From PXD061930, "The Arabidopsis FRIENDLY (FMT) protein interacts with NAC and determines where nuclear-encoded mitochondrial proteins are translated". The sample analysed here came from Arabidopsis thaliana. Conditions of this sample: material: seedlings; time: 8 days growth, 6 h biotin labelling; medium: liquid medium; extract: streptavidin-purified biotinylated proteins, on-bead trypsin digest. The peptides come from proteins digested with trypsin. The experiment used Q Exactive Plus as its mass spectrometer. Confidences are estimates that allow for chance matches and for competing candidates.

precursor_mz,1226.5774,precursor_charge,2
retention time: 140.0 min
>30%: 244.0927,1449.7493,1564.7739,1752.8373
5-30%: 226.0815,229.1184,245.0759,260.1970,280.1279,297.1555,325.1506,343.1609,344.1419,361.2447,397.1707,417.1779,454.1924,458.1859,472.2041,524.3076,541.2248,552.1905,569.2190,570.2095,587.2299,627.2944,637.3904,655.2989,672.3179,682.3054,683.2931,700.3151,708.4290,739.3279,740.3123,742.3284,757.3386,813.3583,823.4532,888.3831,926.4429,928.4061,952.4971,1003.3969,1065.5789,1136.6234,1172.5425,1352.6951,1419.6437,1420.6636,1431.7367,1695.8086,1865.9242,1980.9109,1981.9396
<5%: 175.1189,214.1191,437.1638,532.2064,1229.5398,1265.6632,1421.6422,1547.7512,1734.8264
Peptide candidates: {"ENVEDLGMDPSEALEDALYTLK": "very high"}
Modified residues: none; Chemical formula: C105H166N24O41S; Calculated mass: 2451.1363 Da; Share of listed intensity explained: 81%; Cleavages seen: 19 of 21; Order taken from the database: E1-N2, L21-K22
Marked peaks: 214.1191 = int(NV), 226.0815 = b2-H2O, 229.1184 = int(VE), 244.0927 = b2, 245.0759 = int(ED), 260.1970 = y2, 325.1506 = b3-H2O, 343.1609 = b3, 361.2447 = y3, 417.1779 = int(DLGM), 454.1924 = b4-H2O, 458.1859 = int(NVED), 472.2041 = b4, 524.3076 = y4, 569.2190 = b5-H2O, 570.2095 = b5-NH3, 587.2299 = b5, 627.2944 = int(PSEALE), 637.3904 = y5, 672.3179 = a6, 682.3054 = b6-H2O, 683.2931 = b6-NH3, 700.3151 = b6, 708.4290 = y6, 739.3279 = b7-H2O, 740.3123 = b7-NH3, 757.3386 = b7, 823.4532 = y7, 888.3831 = b8, 952.4971 = y8, 1003.3969 = b9, 1065.5789 = y9, 1136.6234 = y10, 1265.6632 = y11, 1352.6951 = y12, 1431.7367 = y13-H2O, 1449.7493 = y13, 1547.7512 = y14-NH3, 1564.7739 = y14, 1695.8086 = y15, 1734.8264 = y16-H2O, 1752.8373 = y16, 1865.9242 = y17